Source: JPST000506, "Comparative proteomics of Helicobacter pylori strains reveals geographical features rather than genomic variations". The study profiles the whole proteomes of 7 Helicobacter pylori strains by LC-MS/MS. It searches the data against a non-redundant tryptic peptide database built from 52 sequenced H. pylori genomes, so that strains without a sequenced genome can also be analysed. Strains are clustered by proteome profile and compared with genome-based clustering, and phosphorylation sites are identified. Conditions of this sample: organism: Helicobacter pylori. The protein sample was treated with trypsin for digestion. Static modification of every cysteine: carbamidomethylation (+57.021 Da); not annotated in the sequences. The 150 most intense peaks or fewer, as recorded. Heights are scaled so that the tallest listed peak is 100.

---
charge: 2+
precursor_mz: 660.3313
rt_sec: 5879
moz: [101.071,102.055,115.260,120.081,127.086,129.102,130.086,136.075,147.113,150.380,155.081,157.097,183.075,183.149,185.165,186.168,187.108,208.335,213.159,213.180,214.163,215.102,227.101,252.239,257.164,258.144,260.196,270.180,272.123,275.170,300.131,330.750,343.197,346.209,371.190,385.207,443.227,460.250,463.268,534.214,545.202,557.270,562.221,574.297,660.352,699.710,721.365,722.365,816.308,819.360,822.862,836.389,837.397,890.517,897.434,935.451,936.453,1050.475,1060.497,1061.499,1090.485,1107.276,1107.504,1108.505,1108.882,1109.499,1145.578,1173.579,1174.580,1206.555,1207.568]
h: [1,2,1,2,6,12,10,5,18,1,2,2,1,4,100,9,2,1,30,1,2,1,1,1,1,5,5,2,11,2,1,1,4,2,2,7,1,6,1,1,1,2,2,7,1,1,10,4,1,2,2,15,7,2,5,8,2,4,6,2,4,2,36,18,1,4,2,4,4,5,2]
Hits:
- IVGDVDFNNAQK (confidence 0.99)
Chemical formula: C57H90N16O20; Precursor error: -2.8 ppm; Taxon: Helicobacter pylori; Neutral mass: 1318.648 Da
Annotation: 147.113 = y1 +K, 275.170 = y2 +Q, 346.209 = y3 +A, 460.250 = y4 +N, 574.297 = y5 +N, 721.365 = y6 +F, 836.389 = y7 +D, 935.451 = y8 +V, 1050.475 = y9 +D, 1107.504 = y10 +G, 1206.555 = y11 +V, 213.159 = b2 +IV, 270.180 = b3 +G, 385.207 = b4 +D, 129.102 = y1-H2O, 130.086 = y1-NH3, 258.144 = y2-NH3, 443.227 = y4-NH3, 557.270 = y5-NH3, 819.360 = y7-NH3, 1090.485 = y10-NH3, 185.165 = a2, 157.097 = int VG, 187.108 = int DV-CO, 215.102 = int DV, 272.123 = int VGD, 300.131 = int NNA, 371.190 = int VGDV, 101.071 = imm Q, 120.081 = imm F, 186.168 = a2 iso1, 214.163 = b2 iso1, 722.365 = y6 iso1, 837.397 = y7 iso1, 936.453 = y8 iso1, 1108.505 = y10 iso1, 1109.499 = y10 iso2, 1207.568 = y11 iso1